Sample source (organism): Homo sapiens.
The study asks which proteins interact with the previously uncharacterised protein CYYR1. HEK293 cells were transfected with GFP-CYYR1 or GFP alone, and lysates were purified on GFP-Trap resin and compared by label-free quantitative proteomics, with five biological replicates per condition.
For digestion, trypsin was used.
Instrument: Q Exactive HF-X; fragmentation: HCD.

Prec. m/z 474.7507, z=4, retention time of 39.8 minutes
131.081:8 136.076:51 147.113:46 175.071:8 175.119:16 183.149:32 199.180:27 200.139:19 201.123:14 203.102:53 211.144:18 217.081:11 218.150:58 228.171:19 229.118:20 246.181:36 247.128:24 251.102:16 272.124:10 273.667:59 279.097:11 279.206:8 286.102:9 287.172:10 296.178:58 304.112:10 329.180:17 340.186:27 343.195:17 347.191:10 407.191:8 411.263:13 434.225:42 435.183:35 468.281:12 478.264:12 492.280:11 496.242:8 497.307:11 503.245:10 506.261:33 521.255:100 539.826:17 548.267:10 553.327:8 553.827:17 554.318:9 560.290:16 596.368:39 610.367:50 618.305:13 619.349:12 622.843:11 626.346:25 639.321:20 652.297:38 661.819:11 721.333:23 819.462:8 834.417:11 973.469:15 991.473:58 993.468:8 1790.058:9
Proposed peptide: VKDYISAKPLEMSSEAK - 99%
Modified residues: none
Bonds covered: 12 of 16
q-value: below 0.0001
From protein: StAR-related lipid transfer protein 7, mitochondrial (STARD7, Q9NQZ5)
Residues: 332-348
Species: Homo sapiens
Observed mass: 1894.974 Da
Explained peaks: Imm-Y at 136.076, y1 at 147.113, int SS at 175.071, y2-H2O at 200.139, y2-NH3 at 201.123, b2-NH3 at 211.144, int SE at 217.081, y2 at 218.150, b2 at 228.171, int DY-CO at 251.102, int DY at 279.097, int SSE-H2O at 286.102, int SAK at 287.172, int SSE at 304.112, y3-H2O at 329.180, int PLE at 340.186, b3 at 343.195, y3 at 347.191, int KDY at 407.191, y4 at 434.225, int KPLE at 468.281, a4 at 478.264, y9 2+ at 496.242, y5-H2O at 503.245, b4 at 506.261, y5 at 521.255, y10 2+ at 560.290, b5 at 619.349, b11 2+ at 622.843, y12 2+ at 639.321, y6 at 652.297, y9-H2O at 973.469, y9 at 991.473